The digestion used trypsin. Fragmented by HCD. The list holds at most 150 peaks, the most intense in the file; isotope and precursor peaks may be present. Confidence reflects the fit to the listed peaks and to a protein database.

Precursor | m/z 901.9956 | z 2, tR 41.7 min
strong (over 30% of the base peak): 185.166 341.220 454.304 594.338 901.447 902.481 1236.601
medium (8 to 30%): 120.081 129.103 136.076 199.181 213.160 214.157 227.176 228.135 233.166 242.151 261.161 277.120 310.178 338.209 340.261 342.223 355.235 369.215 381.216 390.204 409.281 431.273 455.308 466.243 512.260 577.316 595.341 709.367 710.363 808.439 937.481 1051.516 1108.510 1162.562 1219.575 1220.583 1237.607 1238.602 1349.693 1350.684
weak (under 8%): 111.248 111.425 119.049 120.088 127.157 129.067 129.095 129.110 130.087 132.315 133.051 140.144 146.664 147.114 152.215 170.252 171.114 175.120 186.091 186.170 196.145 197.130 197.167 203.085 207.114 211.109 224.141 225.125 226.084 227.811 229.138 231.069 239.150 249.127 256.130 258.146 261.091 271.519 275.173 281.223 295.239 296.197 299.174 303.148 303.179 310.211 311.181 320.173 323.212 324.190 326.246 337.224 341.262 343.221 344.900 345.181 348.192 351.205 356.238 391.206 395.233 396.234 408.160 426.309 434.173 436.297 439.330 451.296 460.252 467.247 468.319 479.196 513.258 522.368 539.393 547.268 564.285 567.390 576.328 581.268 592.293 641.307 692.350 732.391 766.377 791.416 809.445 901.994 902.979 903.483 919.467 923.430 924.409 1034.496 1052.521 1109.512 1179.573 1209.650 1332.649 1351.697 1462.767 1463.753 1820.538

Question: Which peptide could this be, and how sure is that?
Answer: IVQLLGQNEVDYRQK (very high, 99%)

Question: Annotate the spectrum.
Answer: {"129.103": "y1-H2O+", "130.087": "y1-NH3+", "136.076": "Y immonium", "147.114": "y1+", "171.114": "internal LG", "185.166": "a2+", "186.170": "a2+ isotope", "199.181": "internal LL-CO", "213.160": "b2+", "214.157": "internal QL-CO", "227.176": "internal LL", "228.135": "internal VQ", "229.138": "internal VQ isotope", "242.151": "internal QL", "258.146": "y2-NH3+", "275.173": "y2+", "299.174": "internal LGQ", "320.173": "internal YR", "323.212": "b3-H2O+", "324.190": "b3-NH3+", "341.220": "b3+", "342.223": "b3+ isotope", "355.235": "internal QLL", "356.238": "internal QLL isotope", "426.309": "a4+", "431.273": "y3+", "436.297": "b4-H2O+", "454.304": "b4+", "455.308": "b4+ isotope", "539.393": "a5+", "567.390": "b5+", "576.328": "y4-H2O+", "577.316": "y4-NH3+", "594.338": "y4+", "595.341": "y4+ isotope", "692.350": "y5-NH3+", "709.367": "y5+", "791.416": "y6-NH3+", "808.439": "y6+", "809.445": "y6+ isotope", "901.994": "precursor++", "919.467": "y7-H2O+", "937.481": "y7+", "1034.496": "y8-NH3+", "1051.516": "y8+", "1052.521": "y8+ isotope", "1162.562": "y9-NH3+", "1179.573": "y9+", "1209.650": "b11+", "1219.575": "y10-NH3+", "1220.583": "y10-NH3+ isotope", "1236.601": "y10+", "1237.607": "y10+ isotope", "1238.602": "y10+ 2nd isotope", "1332.649": "y11-NH3+", "1349.693": "y11+", "1350.684": "y11+ isotope", "1351.697": "y11+ 2nd isotope", "1462.767": "y12+"}

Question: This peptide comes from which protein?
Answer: Uridine-cytidine kinase 2 (UCK2, Q9BZX2), residues 40 to 54.

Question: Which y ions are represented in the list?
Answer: y1, y2, y3, y4, y5, y6, y7, y8, y9, y10, y11 and y12.

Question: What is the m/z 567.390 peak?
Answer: That peak, m/z 567.390, is b5+: the first 5 residues (IVQLL), charge 1+.

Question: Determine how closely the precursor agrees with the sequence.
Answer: +4.4 ppm, based on a calculated m/z of 901.9916.